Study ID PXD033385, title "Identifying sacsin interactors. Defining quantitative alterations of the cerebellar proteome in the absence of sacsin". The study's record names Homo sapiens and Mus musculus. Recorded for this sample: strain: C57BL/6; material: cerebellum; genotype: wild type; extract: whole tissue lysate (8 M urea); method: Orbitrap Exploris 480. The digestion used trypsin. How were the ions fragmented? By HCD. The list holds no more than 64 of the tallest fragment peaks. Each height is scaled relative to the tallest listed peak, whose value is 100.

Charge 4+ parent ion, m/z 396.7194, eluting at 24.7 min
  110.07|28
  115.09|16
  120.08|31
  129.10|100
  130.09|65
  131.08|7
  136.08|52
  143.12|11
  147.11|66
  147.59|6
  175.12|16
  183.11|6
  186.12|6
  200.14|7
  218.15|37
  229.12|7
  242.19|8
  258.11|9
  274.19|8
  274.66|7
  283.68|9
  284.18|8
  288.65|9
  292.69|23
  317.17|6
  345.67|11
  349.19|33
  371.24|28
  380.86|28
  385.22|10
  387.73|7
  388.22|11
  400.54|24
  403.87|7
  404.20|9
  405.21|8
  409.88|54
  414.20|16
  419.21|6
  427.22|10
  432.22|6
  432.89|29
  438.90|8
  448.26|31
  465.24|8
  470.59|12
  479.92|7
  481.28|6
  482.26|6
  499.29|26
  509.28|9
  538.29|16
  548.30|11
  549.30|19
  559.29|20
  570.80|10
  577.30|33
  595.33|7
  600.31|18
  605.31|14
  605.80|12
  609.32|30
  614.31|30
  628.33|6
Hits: {"HRAPNGGFFRSPIK": "very high"}
PTMs: none
Share of listed intensity explained: 42%
Bond coverage: 9 of 13
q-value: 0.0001
Precursor neutral mass: 1582.848 Da
Fragment assignments: 129.10 = y_1-H2O; 147.11 = y_1; 130.09 = y_1-NH3; 409.88 = b_11 3+; 120.08 = imm. F; 614.31 = b_11 2+; 380.86 = b_10 3+; 110.07 = imm. H; 605.31 = b_11-H2O 2+; 605.80 = b_11-NH3 2+; 345.67 = b_7 2+; 570.80 = b_10 2+; 288.65 = b_5 2+; 242.19 = y_2-H2O; 479.92 = b_13 3+; 317.17 = b_6 2+; 183.11 = b_3 2+; 419.21 = b_8 2+; 147.59 = b_2 2+